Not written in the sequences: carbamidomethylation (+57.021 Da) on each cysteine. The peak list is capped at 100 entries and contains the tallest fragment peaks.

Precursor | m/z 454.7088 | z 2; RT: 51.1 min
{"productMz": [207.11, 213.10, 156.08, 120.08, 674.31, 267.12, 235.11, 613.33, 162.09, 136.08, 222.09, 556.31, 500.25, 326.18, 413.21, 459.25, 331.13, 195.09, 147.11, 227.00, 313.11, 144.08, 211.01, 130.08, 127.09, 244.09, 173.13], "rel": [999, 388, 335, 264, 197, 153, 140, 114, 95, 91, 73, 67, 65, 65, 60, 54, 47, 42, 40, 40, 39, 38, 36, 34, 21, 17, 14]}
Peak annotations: 120.08 is Imm-F, 156.08 is y1, 195.09 is y2-H2O, 207.11 is y4++, 213.10 is y2, 235.11 is b2, 326.18 is y3, 413.21 is y4, 500.25 is y5, 674.31 is y7
Plausible peptides:
1. SFSSSSIGH [99%]
Modified residues: none | Molecular formula: C38H57N11O15 | Calculated monoisotopic mass: 907.4036 Da | Mass error: -0.6 ppm | Share of listed intensity explained: 72% | Backbone bonds with an ion: 6 of 8 | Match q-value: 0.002 | Species: Homo sapiens | Observed mass: 907.403 Da

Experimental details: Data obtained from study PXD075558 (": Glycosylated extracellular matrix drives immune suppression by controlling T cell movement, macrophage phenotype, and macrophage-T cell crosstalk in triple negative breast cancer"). The origin of the sample is Homo sapiens. Proteins were proteolysed with trypsin. Spectra were acquired on Q Exactive.